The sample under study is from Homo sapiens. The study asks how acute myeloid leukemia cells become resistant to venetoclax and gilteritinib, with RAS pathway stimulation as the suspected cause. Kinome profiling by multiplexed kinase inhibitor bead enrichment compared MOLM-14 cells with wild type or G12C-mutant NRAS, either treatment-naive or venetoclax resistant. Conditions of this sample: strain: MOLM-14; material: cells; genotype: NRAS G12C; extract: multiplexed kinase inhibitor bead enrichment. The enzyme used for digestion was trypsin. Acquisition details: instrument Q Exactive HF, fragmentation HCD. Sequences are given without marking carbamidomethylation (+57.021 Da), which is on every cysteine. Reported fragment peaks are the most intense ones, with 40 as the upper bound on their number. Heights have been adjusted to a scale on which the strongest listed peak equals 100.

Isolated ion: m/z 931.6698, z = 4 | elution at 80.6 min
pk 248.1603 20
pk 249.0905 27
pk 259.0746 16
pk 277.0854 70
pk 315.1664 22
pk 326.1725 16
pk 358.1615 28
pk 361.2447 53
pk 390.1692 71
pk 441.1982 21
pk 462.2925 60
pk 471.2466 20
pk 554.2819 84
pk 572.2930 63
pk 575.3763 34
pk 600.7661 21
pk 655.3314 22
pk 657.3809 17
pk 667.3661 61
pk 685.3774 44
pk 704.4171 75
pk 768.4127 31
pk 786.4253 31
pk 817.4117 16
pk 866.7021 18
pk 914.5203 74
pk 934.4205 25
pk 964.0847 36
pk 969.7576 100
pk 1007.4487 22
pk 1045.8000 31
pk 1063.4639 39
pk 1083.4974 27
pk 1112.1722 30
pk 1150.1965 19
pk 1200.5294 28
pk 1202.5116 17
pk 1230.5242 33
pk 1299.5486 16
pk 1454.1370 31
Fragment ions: y27 3+ at 969.76, b3 at 390.17, b2 at 277.09, y10 at 1063.46, y23 2+ at 1230.52, y27 2+ at 1454.14, b29 3+ at 1045.80, y31 3+ at 1112.17, y11 at 1200.53, a2 at 249.09, y9 at 934.42, internal SLN at 315.17, y28 3+ at 1007.45, y11 2+ at 600.77, b2-H2O at 259.07, b7 at 817.41, b3-CH4SO at 326.17
First choice: M[+15.9949]ELSLNIPVNHGPQEESCGSSQLHENSGSPETSR
Est. probability: 90%
Elemental formula: C150H239N47O60S2
Calculated monoisotopic mass: 3722.6537 Da
Precursor error: -1.0 ppm
Explained intensity: 41%
Bonds covered: 9 of 33
Protein: Receptor-interacting serine/threonine-protein kinase 2 (RIPK2, O43353)
Position in protein: 329-362
Species: Homo sapiens
Measured neutral mass: 3722.650 Da
Order not fixed by the main ion series: M1-E2, S4-N6, P8-H11, G12-L23, N26-S29, P30-R34